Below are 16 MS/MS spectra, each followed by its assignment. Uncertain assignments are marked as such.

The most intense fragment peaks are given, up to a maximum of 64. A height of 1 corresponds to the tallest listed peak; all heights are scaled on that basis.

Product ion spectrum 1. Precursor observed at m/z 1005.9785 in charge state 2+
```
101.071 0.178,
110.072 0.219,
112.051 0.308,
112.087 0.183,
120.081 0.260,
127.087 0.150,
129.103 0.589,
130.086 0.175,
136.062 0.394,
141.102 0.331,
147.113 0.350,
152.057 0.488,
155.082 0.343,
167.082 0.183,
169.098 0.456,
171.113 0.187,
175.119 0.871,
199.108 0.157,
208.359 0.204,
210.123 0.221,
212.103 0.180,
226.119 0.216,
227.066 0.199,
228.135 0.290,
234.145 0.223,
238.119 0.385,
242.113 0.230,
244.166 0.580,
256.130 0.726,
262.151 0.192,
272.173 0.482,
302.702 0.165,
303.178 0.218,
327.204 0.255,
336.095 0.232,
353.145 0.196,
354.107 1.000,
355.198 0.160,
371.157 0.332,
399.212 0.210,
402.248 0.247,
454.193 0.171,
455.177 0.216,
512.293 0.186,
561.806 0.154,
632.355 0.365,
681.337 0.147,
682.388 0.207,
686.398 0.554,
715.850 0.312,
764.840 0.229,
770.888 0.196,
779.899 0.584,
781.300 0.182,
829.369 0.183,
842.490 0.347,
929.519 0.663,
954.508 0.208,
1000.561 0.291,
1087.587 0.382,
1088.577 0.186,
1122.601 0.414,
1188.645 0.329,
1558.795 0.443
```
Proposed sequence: S[Phospho]SVVPGSETSASGVGNLVQR 65%; or SS[Phospho]VVPGSETSASGVGNLVQR 35%
The site of the modification is ambiguous.
Ions assigned (first sequence):
- b3, 354.11
- y1, 175.12
- b3-H3PO4, 256.13
- y9, 929.52
- y16 2+, 779.90
- y6, 686.40
- y16, 1558.80
- y11, 1087.59
- y8, 842.49
- int PGSE, 371.16
- y12, 1188.65
- y10, 1000.56
- int NLV, 327.20
- y3, 402.25
- b3-H2O, 336.10
- int PGS, 242.11
- y2, 303.18
- y16-H2O 2+, 770.89
- y11 13C, 1088.58
- R-NH3 immonium, 112.09
- Q immonium, 101.07
- b4-H3PO4, 355.20

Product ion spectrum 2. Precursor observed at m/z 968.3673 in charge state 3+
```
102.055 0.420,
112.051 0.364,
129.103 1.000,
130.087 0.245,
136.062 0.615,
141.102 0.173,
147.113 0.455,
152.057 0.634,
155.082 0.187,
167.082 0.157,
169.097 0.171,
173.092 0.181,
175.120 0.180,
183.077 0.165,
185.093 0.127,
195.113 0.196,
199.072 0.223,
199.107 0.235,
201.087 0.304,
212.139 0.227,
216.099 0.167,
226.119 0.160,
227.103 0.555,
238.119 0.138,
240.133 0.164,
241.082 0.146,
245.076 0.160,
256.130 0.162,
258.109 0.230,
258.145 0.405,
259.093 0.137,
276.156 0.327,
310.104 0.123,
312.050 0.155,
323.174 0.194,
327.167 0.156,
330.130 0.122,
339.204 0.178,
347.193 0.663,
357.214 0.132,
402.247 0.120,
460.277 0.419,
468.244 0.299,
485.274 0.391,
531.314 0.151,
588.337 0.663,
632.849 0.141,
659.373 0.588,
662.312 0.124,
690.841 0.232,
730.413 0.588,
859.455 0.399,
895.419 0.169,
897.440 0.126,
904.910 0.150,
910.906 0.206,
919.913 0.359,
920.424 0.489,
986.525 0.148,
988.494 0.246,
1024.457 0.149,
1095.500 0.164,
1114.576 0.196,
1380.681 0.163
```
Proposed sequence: KVEQPS[Phospho]EDEAES[Phospho]ES[Phospho]EEEAAGALAEK picked at isotope +1 99%
Ions assigned:
- y1-H2O, 129.10
- y6, 588.34
- y3, 347.19
- y7, 659.37
- y8, 730.41
- y1, 147.11
- E immonium, 102.06
- y4, 460.28
- y2-H2O, 258.15
- y9, 859.46
- b4, 485.27
- y2, 276.16
- b4-NH3, 468.24
- y10, 988.49
- y1-NH3, 130.09
- b3-H2O, 339.20
- b8-H3PO4, 895.42
- b10-H3PO4, 1095.50
- y5, 531.31
- b9-H3PO4, 1024.46
- b3, 357.21
- int EAE, 330.13

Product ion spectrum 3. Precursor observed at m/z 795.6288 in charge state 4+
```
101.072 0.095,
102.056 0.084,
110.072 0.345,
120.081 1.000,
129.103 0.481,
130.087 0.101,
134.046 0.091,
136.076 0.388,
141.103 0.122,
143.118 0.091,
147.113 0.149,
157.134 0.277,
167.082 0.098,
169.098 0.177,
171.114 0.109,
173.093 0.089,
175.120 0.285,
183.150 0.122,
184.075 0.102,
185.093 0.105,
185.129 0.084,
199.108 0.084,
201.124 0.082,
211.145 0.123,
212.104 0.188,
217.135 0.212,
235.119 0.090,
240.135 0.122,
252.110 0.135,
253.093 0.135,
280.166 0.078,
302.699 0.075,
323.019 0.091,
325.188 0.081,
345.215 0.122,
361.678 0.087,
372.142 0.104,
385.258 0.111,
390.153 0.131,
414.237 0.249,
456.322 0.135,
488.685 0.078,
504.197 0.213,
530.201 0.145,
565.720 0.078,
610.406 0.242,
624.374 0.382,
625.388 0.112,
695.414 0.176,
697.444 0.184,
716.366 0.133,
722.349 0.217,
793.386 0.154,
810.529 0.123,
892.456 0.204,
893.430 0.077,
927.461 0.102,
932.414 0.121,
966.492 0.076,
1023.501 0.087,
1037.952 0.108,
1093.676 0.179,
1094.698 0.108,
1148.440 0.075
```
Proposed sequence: unassigned

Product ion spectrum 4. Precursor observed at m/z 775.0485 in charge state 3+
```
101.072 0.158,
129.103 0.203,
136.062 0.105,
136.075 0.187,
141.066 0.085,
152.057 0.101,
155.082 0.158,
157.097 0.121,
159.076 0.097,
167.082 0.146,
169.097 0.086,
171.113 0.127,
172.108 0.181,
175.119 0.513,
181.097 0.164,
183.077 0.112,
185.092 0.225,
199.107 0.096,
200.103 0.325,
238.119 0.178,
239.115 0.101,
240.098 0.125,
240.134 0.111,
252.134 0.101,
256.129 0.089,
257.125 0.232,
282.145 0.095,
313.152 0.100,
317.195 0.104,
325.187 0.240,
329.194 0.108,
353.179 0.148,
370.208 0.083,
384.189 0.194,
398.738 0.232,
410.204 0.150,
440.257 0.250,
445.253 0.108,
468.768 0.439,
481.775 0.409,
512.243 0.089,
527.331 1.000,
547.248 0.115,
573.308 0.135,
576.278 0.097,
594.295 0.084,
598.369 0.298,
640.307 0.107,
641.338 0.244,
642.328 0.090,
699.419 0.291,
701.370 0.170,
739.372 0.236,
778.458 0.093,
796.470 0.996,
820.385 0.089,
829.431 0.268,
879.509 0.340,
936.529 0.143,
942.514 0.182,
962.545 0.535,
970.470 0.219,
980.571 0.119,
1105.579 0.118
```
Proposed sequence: unassigned

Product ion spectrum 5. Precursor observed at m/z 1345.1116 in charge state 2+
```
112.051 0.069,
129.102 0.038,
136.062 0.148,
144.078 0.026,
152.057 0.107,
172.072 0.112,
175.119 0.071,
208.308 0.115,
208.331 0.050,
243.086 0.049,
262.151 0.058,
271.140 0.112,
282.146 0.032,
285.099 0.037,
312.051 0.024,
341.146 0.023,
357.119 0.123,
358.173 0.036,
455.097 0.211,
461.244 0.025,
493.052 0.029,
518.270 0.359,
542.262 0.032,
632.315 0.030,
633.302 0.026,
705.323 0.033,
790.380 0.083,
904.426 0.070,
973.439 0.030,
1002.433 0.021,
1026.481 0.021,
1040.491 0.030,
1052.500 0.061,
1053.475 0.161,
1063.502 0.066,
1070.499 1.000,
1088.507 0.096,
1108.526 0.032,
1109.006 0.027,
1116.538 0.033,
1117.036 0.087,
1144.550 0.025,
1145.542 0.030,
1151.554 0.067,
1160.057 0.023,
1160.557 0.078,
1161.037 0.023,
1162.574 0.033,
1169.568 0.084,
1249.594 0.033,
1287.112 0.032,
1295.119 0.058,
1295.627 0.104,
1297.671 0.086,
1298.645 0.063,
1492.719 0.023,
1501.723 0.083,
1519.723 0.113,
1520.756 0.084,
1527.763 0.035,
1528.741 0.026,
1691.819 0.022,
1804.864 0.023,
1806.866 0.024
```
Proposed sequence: no reliable match

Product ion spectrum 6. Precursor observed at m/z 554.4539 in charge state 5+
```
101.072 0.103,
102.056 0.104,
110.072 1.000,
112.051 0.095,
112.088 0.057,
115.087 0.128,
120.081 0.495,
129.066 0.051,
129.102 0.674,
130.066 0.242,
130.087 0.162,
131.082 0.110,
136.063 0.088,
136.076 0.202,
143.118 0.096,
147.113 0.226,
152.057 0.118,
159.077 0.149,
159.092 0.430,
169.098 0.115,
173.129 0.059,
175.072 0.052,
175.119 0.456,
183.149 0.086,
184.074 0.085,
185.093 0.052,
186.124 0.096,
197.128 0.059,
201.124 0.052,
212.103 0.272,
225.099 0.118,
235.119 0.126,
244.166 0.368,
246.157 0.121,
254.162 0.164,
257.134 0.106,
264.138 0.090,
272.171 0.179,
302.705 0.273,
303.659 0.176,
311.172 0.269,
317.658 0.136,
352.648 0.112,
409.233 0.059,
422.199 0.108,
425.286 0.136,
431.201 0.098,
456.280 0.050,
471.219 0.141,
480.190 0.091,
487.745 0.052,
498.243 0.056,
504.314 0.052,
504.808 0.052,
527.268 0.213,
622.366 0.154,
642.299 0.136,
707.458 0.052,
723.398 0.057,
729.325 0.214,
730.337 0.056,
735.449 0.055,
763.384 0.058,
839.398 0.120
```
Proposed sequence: none found

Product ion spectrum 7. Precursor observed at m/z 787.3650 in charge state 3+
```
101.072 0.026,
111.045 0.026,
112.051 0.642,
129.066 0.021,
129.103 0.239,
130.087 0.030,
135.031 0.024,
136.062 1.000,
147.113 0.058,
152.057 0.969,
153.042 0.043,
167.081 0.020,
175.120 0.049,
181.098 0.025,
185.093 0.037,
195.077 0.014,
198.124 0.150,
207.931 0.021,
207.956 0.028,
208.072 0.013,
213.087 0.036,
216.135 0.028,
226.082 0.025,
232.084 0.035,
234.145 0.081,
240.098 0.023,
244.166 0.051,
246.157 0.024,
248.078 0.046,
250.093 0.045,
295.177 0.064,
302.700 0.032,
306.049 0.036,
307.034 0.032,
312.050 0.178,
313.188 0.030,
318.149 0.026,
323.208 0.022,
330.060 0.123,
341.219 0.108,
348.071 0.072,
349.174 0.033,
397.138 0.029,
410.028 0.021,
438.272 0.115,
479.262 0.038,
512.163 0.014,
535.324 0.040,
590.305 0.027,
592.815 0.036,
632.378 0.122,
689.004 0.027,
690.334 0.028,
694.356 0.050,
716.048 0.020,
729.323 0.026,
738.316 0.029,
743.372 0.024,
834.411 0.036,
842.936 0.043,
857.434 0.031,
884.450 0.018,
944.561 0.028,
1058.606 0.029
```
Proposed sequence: no reliable match

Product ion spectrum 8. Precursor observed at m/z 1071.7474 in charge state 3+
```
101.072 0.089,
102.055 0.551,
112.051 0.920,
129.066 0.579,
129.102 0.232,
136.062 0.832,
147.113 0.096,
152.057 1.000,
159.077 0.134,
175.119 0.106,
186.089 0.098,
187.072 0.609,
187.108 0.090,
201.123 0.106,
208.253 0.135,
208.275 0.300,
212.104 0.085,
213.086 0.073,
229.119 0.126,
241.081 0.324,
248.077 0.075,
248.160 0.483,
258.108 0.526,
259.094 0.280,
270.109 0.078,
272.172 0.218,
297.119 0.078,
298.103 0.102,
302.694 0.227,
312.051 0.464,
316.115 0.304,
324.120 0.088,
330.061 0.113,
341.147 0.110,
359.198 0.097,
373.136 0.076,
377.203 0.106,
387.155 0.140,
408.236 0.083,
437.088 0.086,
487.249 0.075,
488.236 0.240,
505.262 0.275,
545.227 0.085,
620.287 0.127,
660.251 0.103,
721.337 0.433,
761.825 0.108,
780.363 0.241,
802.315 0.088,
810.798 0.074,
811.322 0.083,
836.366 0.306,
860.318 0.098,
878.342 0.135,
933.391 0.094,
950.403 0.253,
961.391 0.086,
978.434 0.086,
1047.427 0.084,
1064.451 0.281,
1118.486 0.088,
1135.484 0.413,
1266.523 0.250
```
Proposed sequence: unknown

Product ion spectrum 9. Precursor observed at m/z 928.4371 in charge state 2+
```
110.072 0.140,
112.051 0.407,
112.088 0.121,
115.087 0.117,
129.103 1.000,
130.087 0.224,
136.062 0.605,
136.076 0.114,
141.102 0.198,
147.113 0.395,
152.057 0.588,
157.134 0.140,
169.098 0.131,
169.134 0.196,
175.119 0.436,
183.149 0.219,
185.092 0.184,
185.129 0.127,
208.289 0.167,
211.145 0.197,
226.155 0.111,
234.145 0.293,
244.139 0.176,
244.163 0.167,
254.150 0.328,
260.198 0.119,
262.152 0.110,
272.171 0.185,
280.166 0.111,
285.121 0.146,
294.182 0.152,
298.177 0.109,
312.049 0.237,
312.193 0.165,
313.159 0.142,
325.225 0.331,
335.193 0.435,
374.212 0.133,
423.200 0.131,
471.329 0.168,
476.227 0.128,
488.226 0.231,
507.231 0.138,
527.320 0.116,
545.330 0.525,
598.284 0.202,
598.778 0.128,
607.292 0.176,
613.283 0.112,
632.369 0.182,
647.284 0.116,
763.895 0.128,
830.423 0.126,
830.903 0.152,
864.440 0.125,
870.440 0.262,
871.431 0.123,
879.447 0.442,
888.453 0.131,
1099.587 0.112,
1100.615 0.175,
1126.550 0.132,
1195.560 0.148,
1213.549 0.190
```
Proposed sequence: RSS[Phospho]YHQSQGLSPLTSK 80%; or RS[Phospho]SYHQSQGLSPLTSK 15%
The site of the modification is ambiguous.
Ions assigned (first sequence):
- y1-H2O, 129.10
- y5, 545.33
- prec-H3PO4 2+, 879.45
- y3, 335.19
- y1, 147.11
- y2, 234.15
- y1-NH3, 130.09
- y6, 632.37
- b11-H3PO4 2+, 607.29
- b2, 244.14
- int PLT, 312.19
- int PLT-H2O, 294.18
- b3-H3PO4, 313.16
- H immonium, 110.07
- b9-H3PO4 2+, 507.23
- b10-H3PO4, 1126.55
- b4-H3PO4, 476.23
- R-NH3 immonium, 112.09
- y5-H2O, 527.32
- Y immonium, 136.08
- b5-H3PO4, 613.28
- int LSP-H2O, 280.17
- int LSP, 298.18

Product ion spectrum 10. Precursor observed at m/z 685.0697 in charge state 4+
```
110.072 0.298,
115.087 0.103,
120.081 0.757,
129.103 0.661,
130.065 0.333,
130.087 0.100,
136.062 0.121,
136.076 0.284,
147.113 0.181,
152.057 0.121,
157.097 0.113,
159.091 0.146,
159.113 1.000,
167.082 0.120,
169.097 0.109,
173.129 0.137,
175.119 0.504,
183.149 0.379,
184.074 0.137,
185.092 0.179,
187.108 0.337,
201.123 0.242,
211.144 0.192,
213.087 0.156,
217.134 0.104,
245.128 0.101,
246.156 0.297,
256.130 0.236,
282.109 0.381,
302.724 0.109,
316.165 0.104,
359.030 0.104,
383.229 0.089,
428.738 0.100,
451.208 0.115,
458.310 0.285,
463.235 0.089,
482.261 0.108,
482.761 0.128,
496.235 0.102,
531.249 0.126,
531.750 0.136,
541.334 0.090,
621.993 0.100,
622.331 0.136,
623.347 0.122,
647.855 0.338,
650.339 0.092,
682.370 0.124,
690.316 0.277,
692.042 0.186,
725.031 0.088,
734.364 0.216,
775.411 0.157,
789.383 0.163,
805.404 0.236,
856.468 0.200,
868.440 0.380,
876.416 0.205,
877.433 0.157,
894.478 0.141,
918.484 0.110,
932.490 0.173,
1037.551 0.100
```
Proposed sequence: SVS[Phospho]PDPIKGEWS[Phospho]PFRPHSDGLLR 95%; or S[Phospho]VSPDPIKGEWS[Phospho]PFRPHSDGLLR 5%
The site of the modification is ambiguous.
Ions assigned (first sequence):
- a2, 159.11
- F immonium, 120.08
- y1, 175.12
- y15-H3PO4 2+, 868.44
- y11 2+, 647.86
- b2, 187.11
- H immonium, 110.07
- y4, 458.31
- b3-H3PO4, 256.13
- y16-H3PO4 2+, 932.49
- y13-H3PO4 2+, 775.41
- W immonium, 159.09
- y8, 894.48
- y12-H3PO4 2+, 682.37
- b2-H2O, 169.10
- y18-H3PO4 2+, 1037.55

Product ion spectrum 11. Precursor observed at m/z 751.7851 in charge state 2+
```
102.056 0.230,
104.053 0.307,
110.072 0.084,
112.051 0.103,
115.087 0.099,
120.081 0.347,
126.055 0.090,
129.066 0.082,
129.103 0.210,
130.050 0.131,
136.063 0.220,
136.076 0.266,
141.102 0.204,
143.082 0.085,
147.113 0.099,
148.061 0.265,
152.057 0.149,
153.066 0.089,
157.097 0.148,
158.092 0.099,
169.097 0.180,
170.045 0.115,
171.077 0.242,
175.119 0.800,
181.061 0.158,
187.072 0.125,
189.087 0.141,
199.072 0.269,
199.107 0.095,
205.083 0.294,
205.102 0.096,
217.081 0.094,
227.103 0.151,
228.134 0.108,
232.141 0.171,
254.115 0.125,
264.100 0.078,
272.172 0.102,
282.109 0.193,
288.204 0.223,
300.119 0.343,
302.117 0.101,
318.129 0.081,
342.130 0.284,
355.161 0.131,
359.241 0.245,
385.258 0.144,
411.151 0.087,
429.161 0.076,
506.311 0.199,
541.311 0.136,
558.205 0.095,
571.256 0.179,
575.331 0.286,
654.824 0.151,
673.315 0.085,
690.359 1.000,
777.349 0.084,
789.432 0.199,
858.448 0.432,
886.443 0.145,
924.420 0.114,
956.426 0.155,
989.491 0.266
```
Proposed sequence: ESTMS[Phospho]VDS[Phospho]FAIR 98%
Ions assigned:
- y6-H3PO4, 690.36
- y1, 175.12
- F immonium, 120.08
- b3-H2O, 300.12
- M immonium, 104.05
- y5-H3PO4, 575.33
- b2-H2O, 199.07
- y3, 359.24
- a1, 102.06
- y2, 288.20
- y7-H3PO4, 789.43
- y4, 506.31
- y8-H3PO4, 956.43
- a2, 189.09
- y1-NH3, 158.09
- b2, 217.08
- y5, 673.32
- b3, 318.13

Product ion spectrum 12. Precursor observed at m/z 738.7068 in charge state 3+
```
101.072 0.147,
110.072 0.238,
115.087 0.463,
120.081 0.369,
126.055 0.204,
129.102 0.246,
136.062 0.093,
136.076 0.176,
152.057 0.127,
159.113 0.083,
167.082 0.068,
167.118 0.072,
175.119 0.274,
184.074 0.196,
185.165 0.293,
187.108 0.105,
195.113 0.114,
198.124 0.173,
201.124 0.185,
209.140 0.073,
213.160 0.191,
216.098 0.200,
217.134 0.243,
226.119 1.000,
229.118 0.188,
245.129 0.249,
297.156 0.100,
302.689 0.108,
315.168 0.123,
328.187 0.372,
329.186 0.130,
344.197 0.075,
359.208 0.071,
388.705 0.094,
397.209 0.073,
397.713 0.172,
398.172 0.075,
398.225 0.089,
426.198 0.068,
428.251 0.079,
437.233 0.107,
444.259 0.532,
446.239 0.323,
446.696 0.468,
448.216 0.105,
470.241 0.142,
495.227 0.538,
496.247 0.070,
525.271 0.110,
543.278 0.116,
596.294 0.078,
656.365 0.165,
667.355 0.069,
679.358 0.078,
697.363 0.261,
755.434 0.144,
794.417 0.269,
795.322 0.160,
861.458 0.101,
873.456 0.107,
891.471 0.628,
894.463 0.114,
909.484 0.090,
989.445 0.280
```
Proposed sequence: unassigned

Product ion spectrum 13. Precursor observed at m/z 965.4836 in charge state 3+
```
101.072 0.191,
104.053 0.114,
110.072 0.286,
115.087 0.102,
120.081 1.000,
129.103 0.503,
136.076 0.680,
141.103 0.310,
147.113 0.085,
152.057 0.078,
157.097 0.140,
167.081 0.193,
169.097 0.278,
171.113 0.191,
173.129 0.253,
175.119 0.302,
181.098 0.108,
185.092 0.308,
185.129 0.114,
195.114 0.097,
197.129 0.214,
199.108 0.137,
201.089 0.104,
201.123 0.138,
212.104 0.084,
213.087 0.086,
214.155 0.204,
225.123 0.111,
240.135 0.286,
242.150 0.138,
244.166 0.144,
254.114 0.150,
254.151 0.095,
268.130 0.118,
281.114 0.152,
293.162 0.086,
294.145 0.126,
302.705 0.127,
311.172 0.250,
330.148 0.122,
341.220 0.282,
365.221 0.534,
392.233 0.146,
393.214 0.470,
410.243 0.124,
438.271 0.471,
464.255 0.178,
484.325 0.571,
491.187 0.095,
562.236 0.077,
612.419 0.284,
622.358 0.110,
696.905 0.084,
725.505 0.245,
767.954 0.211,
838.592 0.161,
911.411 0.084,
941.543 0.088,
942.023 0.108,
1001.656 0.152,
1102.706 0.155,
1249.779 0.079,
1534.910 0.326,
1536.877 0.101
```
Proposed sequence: QLS[Phospho]VAESMSPSYPTSFTYLLKPVLR 85%; or QLSVAESMS[Phospho]PSYPTSFTYLLKPVLR 5%
The site of the modification is ambiguous.
Ions assigned (first sequence):
- F immonium, 120.08
- Y immonium, 136.08
- y4, 484.33
- y13, 1534.91
- int SP, 185.09
- y1, 175.12
- y5, 612.42
- b3-H3PO4, 311.17
- y6, 725.51
- int PV, 197.13
- y13 2+, 767.95
- a2, 214.16
- int SP-H2O, 167.08
- int VA, 171.11
- a1, 101.07
- y7, 838.59
- y9, 1102.71
- y8, 1001.66
- int SP-CO, 157.10
- b2, 242.15
- int PT, 199.11
- b4-H3PO4, 410.24
- M immonium, 104.05
- b2-NH3, 225.12
- int PT-H2O, 181.10
- int AE, 201.09
- b4-NH3, 491.19
- y16 2+, 941.54
- y10, 1249.78
- b5-NH3, 562.24

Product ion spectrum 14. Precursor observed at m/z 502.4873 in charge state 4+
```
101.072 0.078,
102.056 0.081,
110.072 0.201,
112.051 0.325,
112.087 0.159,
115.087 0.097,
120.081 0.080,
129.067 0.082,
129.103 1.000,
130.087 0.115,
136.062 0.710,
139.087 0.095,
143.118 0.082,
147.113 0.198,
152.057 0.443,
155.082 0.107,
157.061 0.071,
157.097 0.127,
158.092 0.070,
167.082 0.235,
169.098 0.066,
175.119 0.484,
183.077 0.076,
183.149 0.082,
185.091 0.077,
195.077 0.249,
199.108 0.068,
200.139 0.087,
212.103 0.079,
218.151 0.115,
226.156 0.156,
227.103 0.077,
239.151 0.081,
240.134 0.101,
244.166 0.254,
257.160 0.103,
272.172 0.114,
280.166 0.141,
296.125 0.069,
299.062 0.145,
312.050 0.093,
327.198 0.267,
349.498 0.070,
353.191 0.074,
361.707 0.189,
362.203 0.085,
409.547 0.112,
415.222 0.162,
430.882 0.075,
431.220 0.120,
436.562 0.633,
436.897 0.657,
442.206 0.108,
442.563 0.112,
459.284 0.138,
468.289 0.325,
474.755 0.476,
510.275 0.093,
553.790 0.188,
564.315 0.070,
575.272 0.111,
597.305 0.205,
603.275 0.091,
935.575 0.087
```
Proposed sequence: AKDGSSGLSSAPES[Phospho]PPQRR 99%
Ions assigned:
- y1, 175.12
- y8-H3PO4 2+, 474.76
- y5 2+, 327.20
- y11-H3PO4 2+, 597.31
- y6-H3PO4 2+, 361.71
- y10-H3PO4 2+, 553.79
- R-NH3 immonium, 112.09
- y3, 459.28
- a7, 575.27
- y9-H3PO4 2+, 510.28
- b7, 603.28
- b2, 200.14
- y6-H3PO4 2+ 13C, 362.20
- E immonium, 102.06
- Q immonium, 101.07
- y8 3+, 349.50

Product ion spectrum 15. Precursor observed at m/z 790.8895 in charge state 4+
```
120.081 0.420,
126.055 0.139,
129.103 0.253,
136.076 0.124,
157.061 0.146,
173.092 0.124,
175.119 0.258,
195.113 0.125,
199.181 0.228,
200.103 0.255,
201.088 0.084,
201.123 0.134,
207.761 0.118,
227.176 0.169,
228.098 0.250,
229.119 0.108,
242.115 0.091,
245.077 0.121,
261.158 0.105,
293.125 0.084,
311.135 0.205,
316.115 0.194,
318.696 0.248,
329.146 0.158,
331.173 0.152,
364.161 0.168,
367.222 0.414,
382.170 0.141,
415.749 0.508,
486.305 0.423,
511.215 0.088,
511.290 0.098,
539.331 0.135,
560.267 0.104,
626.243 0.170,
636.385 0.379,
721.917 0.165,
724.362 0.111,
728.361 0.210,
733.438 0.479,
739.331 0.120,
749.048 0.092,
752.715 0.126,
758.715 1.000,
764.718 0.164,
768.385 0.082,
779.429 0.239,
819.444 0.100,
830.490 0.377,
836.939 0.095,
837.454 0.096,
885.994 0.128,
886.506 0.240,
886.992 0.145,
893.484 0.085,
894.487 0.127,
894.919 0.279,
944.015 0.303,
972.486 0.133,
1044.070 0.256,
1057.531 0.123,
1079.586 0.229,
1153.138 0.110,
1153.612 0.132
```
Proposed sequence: no confident match

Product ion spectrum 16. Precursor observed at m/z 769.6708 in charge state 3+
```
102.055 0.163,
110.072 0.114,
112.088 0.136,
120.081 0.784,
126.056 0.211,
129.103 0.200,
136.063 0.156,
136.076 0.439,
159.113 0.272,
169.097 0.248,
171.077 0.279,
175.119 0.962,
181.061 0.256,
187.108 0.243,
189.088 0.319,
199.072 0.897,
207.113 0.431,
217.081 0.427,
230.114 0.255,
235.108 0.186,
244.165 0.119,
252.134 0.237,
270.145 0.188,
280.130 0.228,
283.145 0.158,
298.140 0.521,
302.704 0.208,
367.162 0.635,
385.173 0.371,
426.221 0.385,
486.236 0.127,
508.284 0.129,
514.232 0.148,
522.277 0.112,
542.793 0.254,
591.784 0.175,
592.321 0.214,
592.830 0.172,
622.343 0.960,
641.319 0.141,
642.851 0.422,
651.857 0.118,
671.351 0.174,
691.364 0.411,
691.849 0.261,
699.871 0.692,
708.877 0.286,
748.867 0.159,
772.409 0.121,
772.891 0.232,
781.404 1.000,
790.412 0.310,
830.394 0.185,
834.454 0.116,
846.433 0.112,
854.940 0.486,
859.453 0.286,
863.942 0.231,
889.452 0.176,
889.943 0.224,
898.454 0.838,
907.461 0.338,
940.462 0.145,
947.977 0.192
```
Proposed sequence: ESVSFYNTVS[Phospho]RPAS[Phospho]PVGGHR 45%; or ES[Phospho]VSFYNTVSRPAS[Phospho]PVGGHR 30%; or ESVS[Phospho]FYNTVSRPAS[Phospho]PVGGHR 15%
The site of the modification is ambiguous.
Ions assigned (first sequence):
- y1, 175.12
- y6, 622.34
- b2-H2O, 199.07
- F immonium, 120.08
- b3-H2O, 298.14
- Y immonium, 136.08
- int SF-CO, 207.11
- b2, 217.08
- y7-H3PO4, 691.36
- y4, 426.22
- b4-H2O, 385.17
- a2, 189.09
- y9-H3PO4, 859.45
- int SV-CO, 159.11
- y13-H3PO4 2+, 691.85
- int PA, 169.10
- int SV, 187.11
- int SF, 235.11
- y15-H3PO4 2+, 830.39
- y11-H3PO4 2+, 591.78
- a1, 102.06
- y14-H3PO4 2+, 748.87
- y12-H3PO4 2+, 641.32
- R-NH3 immonium, 112.09
- y10-H3PO4 2+, 508.28
- H immonium, 110.07

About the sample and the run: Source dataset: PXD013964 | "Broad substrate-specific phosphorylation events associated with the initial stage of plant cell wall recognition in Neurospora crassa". The biological source of the sample is Neurospora crassa. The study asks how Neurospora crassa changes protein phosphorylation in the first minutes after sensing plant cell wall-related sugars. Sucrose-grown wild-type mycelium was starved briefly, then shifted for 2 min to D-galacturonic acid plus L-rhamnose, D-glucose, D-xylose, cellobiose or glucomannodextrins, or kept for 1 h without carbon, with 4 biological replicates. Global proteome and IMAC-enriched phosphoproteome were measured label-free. Acquisition was done on Q Exactive.